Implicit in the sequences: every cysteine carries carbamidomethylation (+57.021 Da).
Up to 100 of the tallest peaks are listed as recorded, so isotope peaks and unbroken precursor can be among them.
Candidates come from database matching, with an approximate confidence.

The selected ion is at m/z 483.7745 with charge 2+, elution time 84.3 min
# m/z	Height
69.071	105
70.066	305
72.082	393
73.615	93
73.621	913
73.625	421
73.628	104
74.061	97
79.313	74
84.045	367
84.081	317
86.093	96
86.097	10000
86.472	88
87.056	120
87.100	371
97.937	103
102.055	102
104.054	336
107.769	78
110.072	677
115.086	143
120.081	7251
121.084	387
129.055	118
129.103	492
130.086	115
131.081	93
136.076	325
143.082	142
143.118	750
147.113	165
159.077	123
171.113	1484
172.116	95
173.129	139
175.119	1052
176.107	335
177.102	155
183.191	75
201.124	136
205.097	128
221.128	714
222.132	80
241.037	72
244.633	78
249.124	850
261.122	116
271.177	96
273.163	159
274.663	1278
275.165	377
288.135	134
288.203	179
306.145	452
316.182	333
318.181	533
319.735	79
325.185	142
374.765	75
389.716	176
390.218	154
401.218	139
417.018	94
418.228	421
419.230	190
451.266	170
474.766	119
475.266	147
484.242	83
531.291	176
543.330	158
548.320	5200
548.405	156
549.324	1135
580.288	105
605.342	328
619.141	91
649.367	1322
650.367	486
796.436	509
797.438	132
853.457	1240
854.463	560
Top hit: LGFTPYLR [0.99]
PTMs: none
Mass error: +1.0 ppm
Matched intensity: 83%
Cleavages seen: 7 of 7
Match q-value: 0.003
From protein: Vitellogenin (NEMVEDRAFT_v1g205229, A7S177)
Location: 287-294
Neutral mass: 965.534 Da
Order not shown by the fragments: none
Annotation: 86.097 -> imm L/I, 120.081 -> imm F, 548.320 -> y4, 171.113 -> b2, 649.367 -> y5, 274.663 -> y4++, 853.457 -> y7, 549.324 -> y4 isotope, 175.119 -> y1, 249.124 -> int. FT, 143.118 -> a2, 221.128 -> int. FT-CO, 854.463 -> y7 isotope, 318.181 -> b3, 796.436 -> y6, 650.367 -> y5 isotope, 306.145 -> int. GFT, 418.228 -> y7-H2O++, 121.084 -> imm F isotope, 275.165 -> y4++ isotope, 87.100 -> imm L/I isotope, 316.182 -> y5-H2O++, 136.076 -> imm Y, 70.066 -> imm P, 288.203 -> y2, 531.291 -> y4-NH3, 389.716 -> y6-H2O++, 451.266 -> y3, 177.102 -> int. GF-CO, 390.218 -> y6-H2O++ isotope, 325.185 -> y5++, 401.218 -> b4-H2O, 288.135 -> int. GFT-H2O, 797.438 -> y6 isotope, 205.097 -> int. GF, 474.766 -> precursor-H2O++, 261.122 -> int. PY, 74.061 -> imm T, 271.177 -> y2-NH3, 172.116 -> b2 isotope, 222.132 -> int. FT-CO isotope

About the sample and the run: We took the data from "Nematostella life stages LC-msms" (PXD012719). Species sampled: Nematostella vectensis. Proteolytic enzyme: trypsin. These are HCD spectra acquired on Q Exactive.